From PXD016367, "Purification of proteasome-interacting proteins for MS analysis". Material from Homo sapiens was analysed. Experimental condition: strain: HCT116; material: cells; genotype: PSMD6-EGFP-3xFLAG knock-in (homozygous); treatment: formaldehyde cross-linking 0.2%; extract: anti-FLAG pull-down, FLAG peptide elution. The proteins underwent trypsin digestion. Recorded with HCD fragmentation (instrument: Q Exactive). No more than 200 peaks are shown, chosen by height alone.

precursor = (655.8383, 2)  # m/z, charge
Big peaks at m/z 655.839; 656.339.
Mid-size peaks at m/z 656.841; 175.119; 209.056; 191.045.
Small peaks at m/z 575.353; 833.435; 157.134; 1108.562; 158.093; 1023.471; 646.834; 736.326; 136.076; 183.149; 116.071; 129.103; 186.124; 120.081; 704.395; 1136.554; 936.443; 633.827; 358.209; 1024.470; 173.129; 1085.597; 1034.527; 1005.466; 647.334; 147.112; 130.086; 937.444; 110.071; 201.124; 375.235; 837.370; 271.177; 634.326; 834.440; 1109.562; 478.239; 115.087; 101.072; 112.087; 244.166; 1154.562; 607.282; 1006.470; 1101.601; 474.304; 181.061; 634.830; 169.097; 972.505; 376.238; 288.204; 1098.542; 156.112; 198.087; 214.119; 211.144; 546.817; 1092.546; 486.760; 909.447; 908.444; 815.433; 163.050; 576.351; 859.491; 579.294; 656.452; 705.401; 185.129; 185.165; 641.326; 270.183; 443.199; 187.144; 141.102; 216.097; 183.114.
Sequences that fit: {"EGIREETVSLR and a sodium ion in place of a proton (+21.982 Da), position not fixed by the fragments": "90%"}
Protein: Proteasome subunit beta type-1 (PSMB1, P20618); Location: 229-239; Neutral mass: 1309.662 Da
Peak labels:
y1 175.119
y2 288.204
y3 375.235
y4 474.304
y5 575.353
y6 704.395
y7 833.435
b2 209.056
b4 478.239
b5 607.282
b6 736.326
b7 837.370
b8 936.443
b9 1023.471
b10 1136.554
y1-17 158.093
y2-17 271.177
y3-17 358.209
y7-18 815.433
y8-17 972.505
y8-17(2+) 486.760
y9-17 1085.597
b2-18 191.045
b9-18 1005.466
a2 181.061
a8 908.444
a10 1108.562
p-18(2+) 646.834
p(2+) 655.839
internal-TV-28 173.129
internal-TV-18 183.114
internal-TV 201.124
imm(R-17) 112.087
y3 13C 376.238
y5 13C 576.351
p-18(2+) 13C 647.334
p(2+) 13C 656.339
p(2+) 13C2 656.841
y6 13C 705.401
y7 13C 834.440
a8 13C 909.447
b8 13C 937.444
b9-18 13C 1006.470
b9 13C 1024.470
a10 13C 1109.562